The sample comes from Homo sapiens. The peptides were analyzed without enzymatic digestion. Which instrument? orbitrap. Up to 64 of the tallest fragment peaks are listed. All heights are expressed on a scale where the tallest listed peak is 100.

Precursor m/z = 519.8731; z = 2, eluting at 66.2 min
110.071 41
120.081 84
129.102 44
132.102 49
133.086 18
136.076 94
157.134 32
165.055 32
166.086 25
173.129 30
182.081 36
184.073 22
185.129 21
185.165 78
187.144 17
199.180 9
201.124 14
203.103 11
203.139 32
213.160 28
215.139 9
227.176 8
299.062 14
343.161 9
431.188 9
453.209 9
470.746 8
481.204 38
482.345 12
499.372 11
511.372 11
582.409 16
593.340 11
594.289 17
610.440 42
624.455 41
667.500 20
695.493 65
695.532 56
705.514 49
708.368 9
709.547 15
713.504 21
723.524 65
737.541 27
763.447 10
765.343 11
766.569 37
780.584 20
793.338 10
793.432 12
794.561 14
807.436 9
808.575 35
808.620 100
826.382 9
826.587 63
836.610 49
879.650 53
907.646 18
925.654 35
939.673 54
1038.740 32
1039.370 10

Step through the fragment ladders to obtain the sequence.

Precursor neutral mass is 1037.732 Da (m/z 519.8731, charge state 2+).

y ladder (C-terminus first), start = water + proton (19.018):
y1 132.102: +113.084 = L/I
y2 203.139: +71.037 = A
y ion 713.504: +510.365 = an unread stretch
y ion 826.587: +113.083 = L/I
y ion 939.673: +113.086 = L/I
From the end of the y ladder to the whole peptide (MH+): 99.07 = V

Starting from a proton (1.007), the b series reads from the N-terminus:
b2 213.160: +212.153 = a gap (could be L/I + V, in either order)
b4 482.345: +269.185 = a gap (could be L/I + R, in either order)
b5 610.440: +128.095 = K
b6 723.524: +113.084 = L/I
b7 836.610: +113.086 = L/I
b8 907.646: +71.036 = A
Beyond the last b ion, up to the whole peptide (MH+, less water): 113.08 = L/I

From b 482.345, y 713.504 and the neutral mass: 156.10 = R

Matched to VLIRKLLAL, 1037.732 Da calc. These steps cannot tell L from I.

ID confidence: high
Assignments:
  132.102 y1 +L
  203.139 y2 +A
  713.504 y6
  826.587 y7 +I
  939.673 y8 +L
  213.160 b2 +VL
  482.345 b4 +IR
  610.440 b5 +K
  723.524 b6 +L
  836.610 b7 +L
  907.646 b8 +A
  185.129 y2-H2O
  705.514 b6-H2O
  185.165 a2
  695.532 a6
  879.650 a8
  1038.740 p
  511.372 LIRK internal